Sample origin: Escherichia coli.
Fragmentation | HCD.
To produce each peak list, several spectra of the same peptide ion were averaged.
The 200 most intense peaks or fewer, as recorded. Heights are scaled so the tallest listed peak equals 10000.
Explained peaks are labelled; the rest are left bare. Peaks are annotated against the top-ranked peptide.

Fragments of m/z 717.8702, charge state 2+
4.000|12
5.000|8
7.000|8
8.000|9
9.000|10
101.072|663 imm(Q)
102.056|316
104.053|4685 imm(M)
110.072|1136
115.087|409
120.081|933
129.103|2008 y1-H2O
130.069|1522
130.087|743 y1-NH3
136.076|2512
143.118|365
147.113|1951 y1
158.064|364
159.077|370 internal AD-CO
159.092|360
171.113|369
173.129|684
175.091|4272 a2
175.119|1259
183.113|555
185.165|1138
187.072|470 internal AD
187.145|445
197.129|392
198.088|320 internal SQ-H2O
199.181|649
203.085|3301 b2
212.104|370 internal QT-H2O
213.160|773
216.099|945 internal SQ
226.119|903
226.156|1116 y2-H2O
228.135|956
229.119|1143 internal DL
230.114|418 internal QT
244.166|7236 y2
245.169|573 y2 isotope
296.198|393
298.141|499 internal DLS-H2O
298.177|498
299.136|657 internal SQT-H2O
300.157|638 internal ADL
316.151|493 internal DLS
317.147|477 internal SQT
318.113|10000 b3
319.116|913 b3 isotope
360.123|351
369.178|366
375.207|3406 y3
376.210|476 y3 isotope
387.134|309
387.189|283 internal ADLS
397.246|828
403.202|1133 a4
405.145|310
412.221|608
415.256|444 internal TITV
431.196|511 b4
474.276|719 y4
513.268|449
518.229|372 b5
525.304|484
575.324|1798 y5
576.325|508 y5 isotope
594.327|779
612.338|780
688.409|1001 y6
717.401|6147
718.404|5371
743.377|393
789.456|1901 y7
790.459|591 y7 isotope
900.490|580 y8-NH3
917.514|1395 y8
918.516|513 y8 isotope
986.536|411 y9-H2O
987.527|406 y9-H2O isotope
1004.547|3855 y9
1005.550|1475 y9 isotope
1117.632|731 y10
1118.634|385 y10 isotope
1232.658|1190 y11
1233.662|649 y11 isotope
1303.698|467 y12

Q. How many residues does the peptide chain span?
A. Peptide length = 13 residues.

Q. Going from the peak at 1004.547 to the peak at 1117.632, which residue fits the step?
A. Delta = 113.085; match: leucine or isoleucine (L/I) (residue mass 113.084).

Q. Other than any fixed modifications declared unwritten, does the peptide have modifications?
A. The answer is no.

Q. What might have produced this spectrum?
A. MADLSQTITVMPK
Assignment confidence: almost certain

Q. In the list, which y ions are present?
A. y1, y2, y3, y4, y5, y6, y7, y8, y9, y10, y11 and y12.

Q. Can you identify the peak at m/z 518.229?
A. The ion observed at m/z 518.229 is b5. It represents the first 5 residues (MADLS), charge 1+.

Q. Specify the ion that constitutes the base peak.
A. m/z 318.113: b3, the first 3 residues (MAD), charge 1+.

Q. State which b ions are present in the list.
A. b2, b3, b4 and b5.